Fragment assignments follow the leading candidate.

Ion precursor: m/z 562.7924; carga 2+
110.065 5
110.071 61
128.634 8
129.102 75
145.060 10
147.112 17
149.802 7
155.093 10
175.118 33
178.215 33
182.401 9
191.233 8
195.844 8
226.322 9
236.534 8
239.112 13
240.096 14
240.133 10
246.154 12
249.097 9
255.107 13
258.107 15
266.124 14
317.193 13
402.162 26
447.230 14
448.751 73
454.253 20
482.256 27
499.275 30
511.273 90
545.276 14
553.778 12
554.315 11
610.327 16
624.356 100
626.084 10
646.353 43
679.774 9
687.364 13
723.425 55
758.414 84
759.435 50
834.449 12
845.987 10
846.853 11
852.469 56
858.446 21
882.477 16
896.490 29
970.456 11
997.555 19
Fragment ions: y1 +R (175.118), y2 +A (246.154), y3 +A (317.193), y4 +H (454.253), y5 +G (511.273), y6 +L (624.356), y7 +V (723.425), y8 +E (852.469), b2 +GS (145.060), b4 +QE (402.162), y8-H2O (834.449), y9-NH3++ (482.256), b3-H2O (255.107), QE-H2O internal (240.096), QE internal (258.107), GHA internal (266.124), imm H (110.071)
Peptide: GSQEVLGHAAR
Probability: 99%
Modified residues: none
Chemical formula: C46H77N17O16
Intensity explained: 44%
Backbone bonds with an ion: 9 of 10
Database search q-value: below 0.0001
Source protein: Man(5)GlcNAc(2)-PP-dolichol translocation protein RFT1 (RFT1, Q96AA3)
Position in protein: 2-12
Taxon: Homo sapiens
Neutral mass: 1123.570 Da
Order not fixed by the main ion series: G1-S2

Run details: In terms of species, the sample is from Homo sapiens. Experimental condition: material: retinal pigment epithelium, organelle-enriched fraction; clinical group: early AMD (Minnesota Grading System stage 2). The protein sample was treated with trypsin for digestion. Instrument: Orbitrap Fusion Lumos.